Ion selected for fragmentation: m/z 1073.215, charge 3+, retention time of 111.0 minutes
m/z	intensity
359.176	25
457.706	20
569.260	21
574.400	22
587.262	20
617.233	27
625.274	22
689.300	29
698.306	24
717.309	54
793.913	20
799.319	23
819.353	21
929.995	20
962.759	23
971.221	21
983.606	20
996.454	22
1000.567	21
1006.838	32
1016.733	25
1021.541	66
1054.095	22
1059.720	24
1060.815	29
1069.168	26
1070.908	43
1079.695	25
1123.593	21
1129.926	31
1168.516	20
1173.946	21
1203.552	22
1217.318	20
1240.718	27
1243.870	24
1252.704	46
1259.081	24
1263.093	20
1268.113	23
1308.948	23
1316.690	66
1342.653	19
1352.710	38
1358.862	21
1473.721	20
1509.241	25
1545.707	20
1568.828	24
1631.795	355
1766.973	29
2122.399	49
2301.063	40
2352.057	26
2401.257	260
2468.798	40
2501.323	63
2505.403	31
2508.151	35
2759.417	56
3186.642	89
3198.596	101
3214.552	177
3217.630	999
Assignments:
| m/z | ion |
|---|---|
| 1021.541 | y9 |
| 1631.795 | y15 |
| 2401.257 | y22 |
| 2759.417 | y26 |
| 1509.241 | y28++ |
| 587.262 | b6 |
| 1473.721 | b14 |
| 569.260 | b6-H2O |
| 698.306 | b7-H2O |
| 1342.653 | b13-H2O |
| 1568.828 | b15-H2O |
Assignment: TVEEGAETPVYLALLPPDATEPQGQLVHDK
How sure: tentative, 60%
Could also be: none

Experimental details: This one is from Homo sapiens. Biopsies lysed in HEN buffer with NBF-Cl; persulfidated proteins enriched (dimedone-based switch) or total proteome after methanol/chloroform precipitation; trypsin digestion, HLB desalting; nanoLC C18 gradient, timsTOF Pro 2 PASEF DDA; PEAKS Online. Experimental condition: material: esophageal biopsy. Digested with trypsin. Source instrument: timsTOF Pro 2.